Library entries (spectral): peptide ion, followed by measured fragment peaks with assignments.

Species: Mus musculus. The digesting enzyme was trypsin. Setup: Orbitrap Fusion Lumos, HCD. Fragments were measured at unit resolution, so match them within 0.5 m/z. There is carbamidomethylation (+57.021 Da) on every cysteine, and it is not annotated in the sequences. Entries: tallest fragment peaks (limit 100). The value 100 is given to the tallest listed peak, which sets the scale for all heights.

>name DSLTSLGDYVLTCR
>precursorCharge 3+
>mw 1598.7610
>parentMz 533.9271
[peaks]
113.09;4
120.14;4
129.11;9
130.29;3
131.07;19
132.07;3
136.10;37 imm(Y)
147.07;99
148.06;14
149.07;30
150.04;3
167.08;3
173.11;9
175.11;13 y1+
185.15;8
187.09;9
189.04;3
201.16;5
203.10;24 b2+
204.15;5
205.13;6
215.08;4
221.12;17
222.12;5
223.12;9
235.14;4
251.06;5
266.05;3
272.21;3
275.15;8
279.15;4
284.16;6
286.19;4
295.16;6
297.14;4
298.15;11 b3-H2O+
302.14;3
315.38;3
316.16;5 b3+
318.11;5
335.17;8 y2+
336.22;5
367.13;3
369.20;4
370.19;3
371.18;3
373.14;6
389.25;3
399.18;5 b4-H2O+
406.35;3
417.17;9 b4+
418.14;3
419.27;3
435.43;3
436.21;48 y3+
437.13;12 y3+ isotope
438.14;3
441.24;3
456.10;3
458.13;4
468.17;4
474.24;7
483.15;3
486.28;9 b5-H2O+
488.37;4
489.21;4
498.16;3
505.15;3
506.15;3
515.25;5
516.24;6
531.24;7 y4-H2O+
536.18;3
549.23;100 y4+
550.24;28 y4+ isotope
551.20;5
581.20;7
599.25;8 b6-H2O+
600.23;3 b6-H2O+ isotope
617.22;5 b6+
633.55;3
636.85;3
648.33;28 y5+
649.22;8 y5+ isotope
650.20;4
694.29;6
750.34;3
771.18;7
789.27;8 b8+
790.28;3 b8+ isotope
811.36;9 y6+
812.44;4 y6+ isotope
916.37;3
926.41;4 y7+
934.36;5
935.30;4
952.37;3 b9+
953.36;3
983.38;10 y8+
984.38;3 y8+ isotope
END
Assignment confidence: 99%